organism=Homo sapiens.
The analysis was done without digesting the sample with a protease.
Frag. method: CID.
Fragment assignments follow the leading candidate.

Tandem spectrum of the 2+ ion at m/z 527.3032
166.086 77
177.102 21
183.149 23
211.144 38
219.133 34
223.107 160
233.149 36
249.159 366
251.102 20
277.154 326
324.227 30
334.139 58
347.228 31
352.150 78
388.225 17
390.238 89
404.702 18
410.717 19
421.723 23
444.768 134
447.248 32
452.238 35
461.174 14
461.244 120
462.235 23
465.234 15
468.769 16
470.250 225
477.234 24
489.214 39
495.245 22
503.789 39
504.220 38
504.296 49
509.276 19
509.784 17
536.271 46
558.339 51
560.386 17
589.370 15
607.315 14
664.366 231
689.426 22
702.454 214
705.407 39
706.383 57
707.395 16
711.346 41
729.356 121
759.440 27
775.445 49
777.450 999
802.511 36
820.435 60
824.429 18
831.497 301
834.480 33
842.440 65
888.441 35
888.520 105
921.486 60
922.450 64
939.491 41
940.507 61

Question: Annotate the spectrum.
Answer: 166.086: y1, 223.107: y2, 249.159: a2, 277.154: b2, 334.139: y3-H2O, 352.150: y3, 390.238: b3, 465.234: y4, 536.271: y5, 589.370: b5, 664.366: y6, 702.454: b6, 759.440: y7-H2O, 777.450: y7, 831.497: b7, 888.520: b8, 940.507: y8

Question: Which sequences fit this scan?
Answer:
1. LYLKALEGF, probability 99%
Likely interfering peptide: LPLPHFDTI/2 at m/z 526.79, with 211.144: b2, 233.149: y2, 324.227: b3, 495.245: y4, 558.339: b5, 705.407: b6, 729.356: y6, 820.435: b7, 842.440: y7, 921.486: b8, 939.491: y8